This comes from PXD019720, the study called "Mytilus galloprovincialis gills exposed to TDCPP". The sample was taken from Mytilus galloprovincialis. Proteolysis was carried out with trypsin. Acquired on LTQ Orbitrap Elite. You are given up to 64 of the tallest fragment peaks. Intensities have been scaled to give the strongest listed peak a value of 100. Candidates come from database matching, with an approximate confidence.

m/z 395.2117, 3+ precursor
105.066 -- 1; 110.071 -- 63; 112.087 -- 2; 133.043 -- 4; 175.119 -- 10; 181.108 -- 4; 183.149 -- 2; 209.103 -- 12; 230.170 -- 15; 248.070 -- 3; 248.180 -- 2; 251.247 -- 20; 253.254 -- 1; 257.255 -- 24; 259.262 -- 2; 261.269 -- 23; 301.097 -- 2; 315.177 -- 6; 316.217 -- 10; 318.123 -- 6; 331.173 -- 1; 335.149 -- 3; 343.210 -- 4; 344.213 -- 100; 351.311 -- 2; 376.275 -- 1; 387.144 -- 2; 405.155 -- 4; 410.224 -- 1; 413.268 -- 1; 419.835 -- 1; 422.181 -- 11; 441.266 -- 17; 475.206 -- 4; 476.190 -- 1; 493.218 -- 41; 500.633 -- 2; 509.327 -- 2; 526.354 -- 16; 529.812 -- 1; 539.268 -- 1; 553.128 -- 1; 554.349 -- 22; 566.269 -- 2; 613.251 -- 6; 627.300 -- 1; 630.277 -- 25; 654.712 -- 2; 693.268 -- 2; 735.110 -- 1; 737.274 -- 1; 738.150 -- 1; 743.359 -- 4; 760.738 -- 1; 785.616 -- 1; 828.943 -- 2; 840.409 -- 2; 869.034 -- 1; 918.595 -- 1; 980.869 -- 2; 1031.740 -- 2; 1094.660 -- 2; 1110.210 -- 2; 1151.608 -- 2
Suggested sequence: (+229.16)-NPLHASC(+57.02)R 99%
Theoretical neutral mass: 1182.6131 Da | Precursor mass error: +0.2 ppm | Share of listed intensity explained: 75% | Bond coverage: 7 of 7 | Organism: Mytilus galloprovincialis
Explained peaks: 110.07 -> imm. H, 112.09 -> imm. R-NH3, 133.04 -> imm. C(cam), 175.12 -> y(1), 181.11 -> int HA-CO, 209.10 -> int HA, 230.17 -> whole tag, 248.07 -> int SC(+57.02), 316.22 -> a(1), 318.12 -> y(2)-NH3, 335.15 -> y(2), 344.21 -> b(1), 405.16 -> y(3)-NH3, 413.27 -> a(2), 422.18 -> y(3), 441.27 -> b(2), 475.21 -> y(4)-H2O, 476.19 -> y(4)-NH3, 493.22 -> y(4), 526.35 -> a(3), 554.35 -> b(3), 613.25 -> y(5)-NH3, 630.28 -> y(5), 743.36 -> y(6), 840.41 -> y(7)